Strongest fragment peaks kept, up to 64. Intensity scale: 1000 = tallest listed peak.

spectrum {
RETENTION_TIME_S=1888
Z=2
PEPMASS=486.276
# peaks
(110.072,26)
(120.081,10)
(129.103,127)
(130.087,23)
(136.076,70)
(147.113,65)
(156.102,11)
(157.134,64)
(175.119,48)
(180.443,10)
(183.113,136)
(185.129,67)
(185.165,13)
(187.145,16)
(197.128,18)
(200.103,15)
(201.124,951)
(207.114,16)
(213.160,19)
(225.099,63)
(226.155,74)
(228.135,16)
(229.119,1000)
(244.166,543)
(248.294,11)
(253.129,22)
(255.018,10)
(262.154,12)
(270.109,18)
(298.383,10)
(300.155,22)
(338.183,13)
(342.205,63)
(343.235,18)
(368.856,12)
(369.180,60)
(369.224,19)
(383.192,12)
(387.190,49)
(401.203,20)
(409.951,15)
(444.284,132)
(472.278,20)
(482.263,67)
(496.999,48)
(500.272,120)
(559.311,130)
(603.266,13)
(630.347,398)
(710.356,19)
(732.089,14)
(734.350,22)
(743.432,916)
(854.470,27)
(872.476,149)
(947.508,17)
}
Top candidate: VEIADTVPK (confident, 99%)
Calculated monoisotopic mass: 970.5335 Da | Matched intensity: 83% | Cleavages seen: 8 of 8 | Precursor neutral mass: 970.537 Da | Stretches of unproven order: none
Matched peaks:
m/z 129.103: y1-H2O
m/z 130.087: y1-NH3
m/z 147.113: y1
m/z 157.134: IA-CO internal
m/z 185.129: IA internal
m/z 197.128: VP internal
m/z 201.124: a2
m/z 226.155: y2-H2O
m/z 229.119: b2
m/z 244.166: y2
m/z 300.155: IAD internal
m/z 342.205: b3
m/z 343.235: y3
m/z 387.190: ADTV internal
m/z 401.203: IADT internal
m/z 444.284: y4
m/z 559.311: y5
m/z 630.347: y6
m/z 743.432: y7
m/z 854.470: y8-H2O
m/z 872.476: y8

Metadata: Organism(s): Homo sapiens. The method of fragmentation was HCD.